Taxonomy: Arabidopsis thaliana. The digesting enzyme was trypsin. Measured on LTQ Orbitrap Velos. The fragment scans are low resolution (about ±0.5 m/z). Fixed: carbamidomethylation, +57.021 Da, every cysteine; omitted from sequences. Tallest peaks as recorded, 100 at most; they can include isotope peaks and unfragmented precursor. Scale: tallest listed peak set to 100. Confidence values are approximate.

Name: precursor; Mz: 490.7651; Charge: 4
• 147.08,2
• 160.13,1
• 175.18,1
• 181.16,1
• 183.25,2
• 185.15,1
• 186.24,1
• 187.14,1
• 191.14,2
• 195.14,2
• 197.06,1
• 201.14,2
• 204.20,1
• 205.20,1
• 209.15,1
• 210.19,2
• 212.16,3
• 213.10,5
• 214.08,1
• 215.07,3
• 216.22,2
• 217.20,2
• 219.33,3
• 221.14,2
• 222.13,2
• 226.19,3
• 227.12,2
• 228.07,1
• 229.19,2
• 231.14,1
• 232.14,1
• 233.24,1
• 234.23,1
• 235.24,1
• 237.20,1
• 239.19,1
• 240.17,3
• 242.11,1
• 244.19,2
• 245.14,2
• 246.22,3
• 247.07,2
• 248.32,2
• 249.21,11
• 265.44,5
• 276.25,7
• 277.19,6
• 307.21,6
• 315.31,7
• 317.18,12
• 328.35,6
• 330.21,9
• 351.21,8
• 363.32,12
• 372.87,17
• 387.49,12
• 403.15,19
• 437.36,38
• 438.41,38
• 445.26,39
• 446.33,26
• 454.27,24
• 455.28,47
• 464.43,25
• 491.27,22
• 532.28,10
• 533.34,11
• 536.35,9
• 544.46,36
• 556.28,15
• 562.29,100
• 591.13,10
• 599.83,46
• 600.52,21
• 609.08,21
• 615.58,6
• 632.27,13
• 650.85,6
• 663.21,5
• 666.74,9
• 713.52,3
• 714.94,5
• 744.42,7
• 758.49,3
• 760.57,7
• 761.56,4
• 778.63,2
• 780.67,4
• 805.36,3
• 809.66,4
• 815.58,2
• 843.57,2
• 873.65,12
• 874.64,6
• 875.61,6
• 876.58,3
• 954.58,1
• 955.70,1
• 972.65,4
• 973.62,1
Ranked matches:
1. YLRVPDEVIDKVQEEK - firm, 99%
PTMs: none; Molecular formula: C87H142N22O29; Calculated monoisotopic mass: 1959.0313 Da; Intensity explained: 40%; Bond coverage: 12 of 15; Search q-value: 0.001; Taxon: Arabidopsis thaliana; Neutral mass: 1959.031 Da; Order taken from the database: Y1-V4
Fragment ions:
147.08 → y1
249.21 → a2
276.25 → y2
330.21 → y8+++
363.32 → y9+++
372.87 → b6++
437.36 → b7++
532.28 → b4
533.34 → y4
544.46 → y9++
562.29 → y14+++ or b14+++
609.08 → y10++
632.27 → y5
666.74 → y11++
744.42 → b6
760.57 → y6
761.56 → y6 iso1
778.63 → b13++
873.65 → b7
874.64 → b7 iso1
875.61 → y7
876.58 → y7 iso1
972.65 → b8
973.62 → b8 iso1